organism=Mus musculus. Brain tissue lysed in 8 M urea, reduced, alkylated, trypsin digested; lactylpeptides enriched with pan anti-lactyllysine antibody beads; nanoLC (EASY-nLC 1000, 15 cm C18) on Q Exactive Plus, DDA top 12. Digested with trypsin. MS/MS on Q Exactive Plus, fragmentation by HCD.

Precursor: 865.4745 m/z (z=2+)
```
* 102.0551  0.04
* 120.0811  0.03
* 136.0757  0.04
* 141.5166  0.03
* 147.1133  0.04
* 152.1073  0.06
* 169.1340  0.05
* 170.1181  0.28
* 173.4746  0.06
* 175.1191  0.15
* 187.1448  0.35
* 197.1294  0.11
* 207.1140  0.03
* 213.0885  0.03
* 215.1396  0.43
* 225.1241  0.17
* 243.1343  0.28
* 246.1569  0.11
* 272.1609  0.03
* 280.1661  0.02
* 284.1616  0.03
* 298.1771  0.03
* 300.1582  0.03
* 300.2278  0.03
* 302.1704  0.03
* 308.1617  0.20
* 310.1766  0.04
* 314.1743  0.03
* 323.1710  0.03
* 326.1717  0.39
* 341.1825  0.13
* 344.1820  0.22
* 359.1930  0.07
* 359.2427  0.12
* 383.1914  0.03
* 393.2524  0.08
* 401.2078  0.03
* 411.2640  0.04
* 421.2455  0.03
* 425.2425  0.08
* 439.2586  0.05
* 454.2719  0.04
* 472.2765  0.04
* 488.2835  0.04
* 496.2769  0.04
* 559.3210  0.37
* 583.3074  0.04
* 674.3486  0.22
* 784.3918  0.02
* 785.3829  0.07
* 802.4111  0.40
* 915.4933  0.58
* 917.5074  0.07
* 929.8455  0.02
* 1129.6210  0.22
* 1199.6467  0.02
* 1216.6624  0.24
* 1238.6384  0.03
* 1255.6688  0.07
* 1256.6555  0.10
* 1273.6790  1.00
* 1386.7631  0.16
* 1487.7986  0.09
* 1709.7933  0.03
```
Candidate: ELTIGSK[hydroxyisobutyryl]LQDAEIAR (90%)
Elemental formula: C74H128N20O27 | Calculated monoisotopic mass: 1728.9258 Da | Bond coverage: 13 of 14 | Organism: Mus musculus
Explained peaks:
mz,ion
102.0551,a1
175.1191,y1
215.1396,a2
225.1241,b2-18
243.1343,b2
246.1569,y2
272.1609,internal TIG
284.1616,internal SK[hydroxyisobutyryl]-18
302.1704,internal SK[hydroxyisobutyryl]
314.1743,internal AEI
326.1717,b3-18
341.1825,internal GSK[hydroxyisobutyryl]-18
344.1820,b3
359.1930,internal GSK[hydroxyisobutyryl]
359.2427,y3
439.2586,b4-18
472.2765,internal IGSK[hydroxyisobutyryl]
488.2835,y4
496.2769,b5-18
559.3210,y5
583.3074,b6-18
674.3486,y6
784.3918,y7-18
785.3829,y7-17
802.4111,y7
915.4933,y8
1129.6210,y9
1216.6624,y10
1255.6688,y11-18
1256.6555,y11-17
1273.6790,y11
1386.7631,y12
1487.7986,y13